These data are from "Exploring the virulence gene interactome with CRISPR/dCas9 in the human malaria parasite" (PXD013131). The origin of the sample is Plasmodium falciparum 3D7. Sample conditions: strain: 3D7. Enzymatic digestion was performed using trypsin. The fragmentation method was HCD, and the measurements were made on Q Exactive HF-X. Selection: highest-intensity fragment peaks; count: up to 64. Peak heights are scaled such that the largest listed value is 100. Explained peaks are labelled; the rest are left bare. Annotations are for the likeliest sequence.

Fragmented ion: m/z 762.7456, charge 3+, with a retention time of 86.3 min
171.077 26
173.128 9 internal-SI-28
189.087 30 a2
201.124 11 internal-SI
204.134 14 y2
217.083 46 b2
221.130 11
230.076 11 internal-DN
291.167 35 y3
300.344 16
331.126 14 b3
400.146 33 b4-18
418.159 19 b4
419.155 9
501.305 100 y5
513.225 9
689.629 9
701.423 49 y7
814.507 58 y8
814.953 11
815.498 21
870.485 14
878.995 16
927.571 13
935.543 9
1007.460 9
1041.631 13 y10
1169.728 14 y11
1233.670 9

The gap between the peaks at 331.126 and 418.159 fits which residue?
The residue matching the gap of 87.033 is serine (S), residue mass 87.032.

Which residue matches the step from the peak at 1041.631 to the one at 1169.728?
A difference of 128.097 is observed; it matches lysine (K), residue mass 128.095.

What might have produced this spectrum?
TDNSIQDETLKNILSLPLSGK 0.99

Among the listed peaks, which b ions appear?
b2, b3 and b4.

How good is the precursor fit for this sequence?
The calculated m/z is 762.7444, so the error is +1.5 ppm.